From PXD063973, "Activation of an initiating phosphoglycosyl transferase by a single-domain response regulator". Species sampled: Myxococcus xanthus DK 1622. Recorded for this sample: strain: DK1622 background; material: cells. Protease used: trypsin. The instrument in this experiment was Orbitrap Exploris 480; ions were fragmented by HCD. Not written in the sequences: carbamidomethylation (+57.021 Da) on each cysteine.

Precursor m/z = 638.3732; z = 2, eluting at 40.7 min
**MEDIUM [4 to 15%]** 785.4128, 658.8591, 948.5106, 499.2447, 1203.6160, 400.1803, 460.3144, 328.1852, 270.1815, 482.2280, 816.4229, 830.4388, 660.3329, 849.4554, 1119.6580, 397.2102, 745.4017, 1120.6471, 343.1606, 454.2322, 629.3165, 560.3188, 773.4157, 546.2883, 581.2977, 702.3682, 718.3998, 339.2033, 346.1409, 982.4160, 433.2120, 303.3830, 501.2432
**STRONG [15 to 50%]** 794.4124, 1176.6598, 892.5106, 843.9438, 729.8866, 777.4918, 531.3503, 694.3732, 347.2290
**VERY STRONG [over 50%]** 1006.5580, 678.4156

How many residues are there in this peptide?
The peptide has 12 residues.

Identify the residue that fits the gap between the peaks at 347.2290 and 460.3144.
The gap amounts to 113.0854; the matching residue is leucine or isoleucine (L/I) at residue mass 113.0841.

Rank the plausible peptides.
{"VGINDVFALLSK": 0.90}

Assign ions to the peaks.
270.1815 b3; 343.1606 int IND; 347.2290 y3; 400.1803 int GIND; 460.3144 y4; 482.2280 b5-NH3; 499.2447 b5; 531.3503 y5; 560.3188 y10 2+; 581.2977 b6-NH3; 678.4156 y6; 745.4017 b7; 777.4918 y7; 816.4229 b8; 892.5106 y8; 1006.5580 y9; 1119.6580 y10; 1176.6598 y11

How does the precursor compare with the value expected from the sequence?
Calculated m/z 638.3690 implies an error of +6.6 ppm.

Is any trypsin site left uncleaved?
No site was missed.